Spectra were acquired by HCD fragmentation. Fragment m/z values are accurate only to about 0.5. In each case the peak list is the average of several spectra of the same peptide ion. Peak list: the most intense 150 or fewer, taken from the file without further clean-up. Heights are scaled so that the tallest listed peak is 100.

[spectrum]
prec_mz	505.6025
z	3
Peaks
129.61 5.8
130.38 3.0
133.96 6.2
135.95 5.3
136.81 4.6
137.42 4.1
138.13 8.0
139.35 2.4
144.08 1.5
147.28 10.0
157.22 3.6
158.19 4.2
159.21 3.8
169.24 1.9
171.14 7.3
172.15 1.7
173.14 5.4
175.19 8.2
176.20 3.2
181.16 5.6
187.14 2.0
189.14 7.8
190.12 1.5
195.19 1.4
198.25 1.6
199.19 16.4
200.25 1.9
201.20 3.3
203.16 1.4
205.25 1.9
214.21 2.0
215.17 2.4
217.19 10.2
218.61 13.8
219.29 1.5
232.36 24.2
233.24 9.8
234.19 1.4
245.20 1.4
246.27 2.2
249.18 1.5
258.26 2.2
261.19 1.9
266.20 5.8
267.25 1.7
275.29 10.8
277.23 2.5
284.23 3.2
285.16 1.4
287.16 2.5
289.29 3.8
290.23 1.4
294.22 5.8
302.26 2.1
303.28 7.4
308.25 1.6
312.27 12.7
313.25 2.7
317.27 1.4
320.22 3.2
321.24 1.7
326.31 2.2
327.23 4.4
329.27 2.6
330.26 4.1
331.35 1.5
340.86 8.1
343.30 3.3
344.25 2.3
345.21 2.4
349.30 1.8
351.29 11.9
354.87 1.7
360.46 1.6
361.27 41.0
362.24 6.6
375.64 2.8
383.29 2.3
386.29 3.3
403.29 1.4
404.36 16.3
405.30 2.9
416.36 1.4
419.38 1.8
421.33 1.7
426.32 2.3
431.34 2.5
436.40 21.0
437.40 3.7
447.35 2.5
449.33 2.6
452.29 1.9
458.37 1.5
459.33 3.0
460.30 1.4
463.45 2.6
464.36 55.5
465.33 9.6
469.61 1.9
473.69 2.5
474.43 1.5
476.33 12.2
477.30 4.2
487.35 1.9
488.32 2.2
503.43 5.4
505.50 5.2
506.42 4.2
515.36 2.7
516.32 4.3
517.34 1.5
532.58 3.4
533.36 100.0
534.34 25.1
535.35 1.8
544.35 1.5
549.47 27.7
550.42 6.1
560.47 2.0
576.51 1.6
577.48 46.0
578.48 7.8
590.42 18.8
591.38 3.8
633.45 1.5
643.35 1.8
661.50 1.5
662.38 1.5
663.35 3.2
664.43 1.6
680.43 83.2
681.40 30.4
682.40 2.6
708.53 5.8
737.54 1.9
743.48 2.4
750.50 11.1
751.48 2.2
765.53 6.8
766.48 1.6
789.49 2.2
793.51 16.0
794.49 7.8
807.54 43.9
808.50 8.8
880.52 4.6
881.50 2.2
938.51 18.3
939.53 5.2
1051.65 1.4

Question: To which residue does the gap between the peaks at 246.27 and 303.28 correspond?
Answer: The gap amounts to 57.01; the matching residue is glycine (G) at residue mass 57.02.

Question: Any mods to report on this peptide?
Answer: Yes, record carbamidomethylation on C8.

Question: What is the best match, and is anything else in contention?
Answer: RHGLIMGC[+57.0215]SVTGVK
Estimated confidence: high, 99%

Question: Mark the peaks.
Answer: 147.28 -> y1, 246.27 -> y2, 303.28 -> y3, 404.36 -> y4, 503.43 -> y5, 590.42 -> y6, 750.50 -> y7, 807.54 -> y8, 938.51 -> y9, 294.22 -> b2, 351.29 -> b3, 464.36 -> b4, 577.48 -> b5, 708.53 -> b6, 765.53 -> b7, 383.29 -> b7 2+, 386.29 -> y4-H2O, 277.23 -> b2-NH3, 447.35 -> b4-NH3, 560.47 -> b5-NH3, 436.40 -> a4, 549.47 -> a5, 405.30 -> y4 iso1, 465.33 -> b4 iso1, 578.48 -> b5 iso1, 591.38 -> y6 iso1, 751.48 -> y7 iso1, 766.48 -> b7 iso1, 808.50 -> y8 iso1, 939.53 -> y9 iso1